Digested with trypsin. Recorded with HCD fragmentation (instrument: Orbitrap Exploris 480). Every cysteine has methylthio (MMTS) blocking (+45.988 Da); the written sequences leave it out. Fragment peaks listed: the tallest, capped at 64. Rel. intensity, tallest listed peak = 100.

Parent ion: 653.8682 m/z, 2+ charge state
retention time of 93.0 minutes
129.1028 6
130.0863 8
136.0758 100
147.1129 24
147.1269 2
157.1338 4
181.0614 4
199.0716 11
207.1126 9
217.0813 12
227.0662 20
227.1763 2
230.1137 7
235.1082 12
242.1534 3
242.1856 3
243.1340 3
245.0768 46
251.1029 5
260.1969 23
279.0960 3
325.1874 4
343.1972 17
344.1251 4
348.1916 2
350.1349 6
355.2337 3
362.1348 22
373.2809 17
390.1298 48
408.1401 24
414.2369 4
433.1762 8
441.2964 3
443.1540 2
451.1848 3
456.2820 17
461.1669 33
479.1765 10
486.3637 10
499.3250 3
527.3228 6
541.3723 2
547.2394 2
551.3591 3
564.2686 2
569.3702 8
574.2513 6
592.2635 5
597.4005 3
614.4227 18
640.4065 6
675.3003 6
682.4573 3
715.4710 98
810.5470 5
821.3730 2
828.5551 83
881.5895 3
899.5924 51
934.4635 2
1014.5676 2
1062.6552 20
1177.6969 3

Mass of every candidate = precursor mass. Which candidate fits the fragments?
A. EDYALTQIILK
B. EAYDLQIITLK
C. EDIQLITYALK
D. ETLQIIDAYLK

A; EDYALTQIILK.

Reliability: confident, 99%
Peak identities: 129.1028 y1-H2O, 130.0863 y1-NH3, 136.0758 imm. Y, 147.1129 y1, 207.1126 internal-YA-CO, 217.0813 a2, 227.0662 b2-H2O, 227.1763 internal-II, 230.1137 internal-TQ, 235.1082 internal-YA, 242.1856 y2-H2O, 245.0768 b2, 251.1029 internal-DY-CO, 260.1969 y2, 279.0960 internal-DY, 325.1874 internal-LTQ-H2O, 343.1972 internal-LTQ, 348.1916 internal-YAL, 350.1349 internal-DYA, 355.2337 internal-QII, 373.2809 y3, 390.1298 b3-H2O, 408.1401 b3, 414.2369 internal-ALTQ, 441.2964 y8-H2O^2, 451.1848 a4, 456.2820 internal-LTQI, 461.1669 b4-H2O, 479.1765 b4, 486.3637 y4, 564.2686 a5, 574.2513 b5-H2O, 592.2635 b5, 597.4005 y5-NH3, 614.4227 y5, 675.3003 b6-H2O, 715.4710 y6, 810.5470 y7-H2O, 821.3730 b7, 828.5551 y7, 881.5895 y8-H2O, 899.5924 y8, 1062.6552 y9